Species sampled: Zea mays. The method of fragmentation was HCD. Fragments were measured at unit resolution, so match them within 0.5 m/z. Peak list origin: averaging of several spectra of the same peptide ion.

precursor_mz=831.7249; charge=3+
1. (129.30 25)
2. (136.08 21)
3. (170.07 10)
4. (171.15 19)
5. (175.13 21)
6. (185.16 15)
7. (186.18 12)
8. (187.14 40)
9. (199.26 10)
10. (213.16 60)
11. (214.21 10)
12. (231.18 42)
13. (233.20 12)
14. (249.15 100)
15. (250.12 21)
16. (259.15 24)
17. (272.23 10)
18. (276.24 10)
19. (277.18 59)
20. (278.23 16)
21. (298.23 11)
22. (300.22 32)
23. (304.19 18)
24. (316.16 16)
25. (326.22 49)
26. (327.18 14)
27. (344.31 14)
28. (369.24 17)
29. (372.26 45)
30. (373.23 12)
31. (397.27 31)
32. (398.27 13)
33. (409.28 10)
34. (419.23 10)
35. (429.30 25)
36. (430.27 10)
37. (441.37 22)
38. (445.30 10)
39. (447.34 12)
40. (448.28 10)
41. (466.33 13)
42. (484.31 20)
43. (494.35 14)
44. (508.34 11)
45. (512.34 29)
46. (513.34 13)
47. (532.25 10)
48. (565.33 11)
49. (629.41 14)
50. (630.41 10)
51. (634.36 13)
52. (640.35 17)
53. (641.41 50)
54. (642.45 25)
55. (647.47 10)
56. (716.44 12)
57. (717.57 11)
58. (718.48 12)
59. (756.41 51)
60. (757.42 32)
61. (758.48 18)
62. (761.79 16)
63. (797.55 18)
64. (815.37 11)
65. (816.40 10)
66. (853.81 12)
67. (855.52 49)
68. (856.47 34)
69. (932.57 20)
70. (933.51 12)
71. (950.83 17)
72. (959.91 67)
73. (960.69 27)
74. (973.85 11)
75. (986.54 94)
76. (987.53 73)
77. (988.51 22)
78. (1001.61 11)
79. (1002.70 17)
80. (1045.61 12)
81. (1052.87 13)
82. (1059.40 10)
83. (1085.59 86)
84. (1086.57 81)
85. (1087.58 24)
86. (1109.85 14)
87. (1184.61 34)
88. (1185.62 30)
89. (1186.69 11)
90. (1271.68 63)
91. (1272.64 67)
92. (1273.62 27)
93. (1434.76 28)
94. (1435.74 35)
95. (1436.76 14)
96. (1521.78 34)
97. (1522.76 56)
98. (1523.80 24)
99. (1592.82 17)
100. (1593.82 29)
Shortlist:
#1 EFLGEPDLASYSVVMVDEAHER 0.99
Formula: C109H165N27O38S
Calculated monoisotopic mass: 2492.1530 Da
Share of listed intensity explained: 49%
Backbone bonds with an ion: 19 of 21
Assignments: imm(Y) at 136.08, y1 at 175.13, a2 at 249.15, b2-H2O at 259.15, b2 at 277.18, y2 at 304.19, b3-H2O at 372.26, b3-H2O 13C at 373.23, b4-H2O at 429.30, b4-H2O 13C at 430.27, y3 at 441.37, b4 at 447.34, y4-H2O at 494.35, y4 at 512.34, y4 13C at 513.34, y17^3+ at 640.35, y5 at 641.41, y5 13C at 642.45, y6 at 756.41, y6 13C at 757.42, y15^2+ at 853.81, y7 at 855.52, y7 13C at 856.47, y17^2+ at 959.91, y8 at 986.54, y8 13C at 987.53, y19^2+ at 1052.87, y9 at 1085.59, y10 at 1184.61, y10 13C at 1185.62, y11 at 1271.68, y12 at 1434.76, y13 at 1521.78, y14 at 1592.82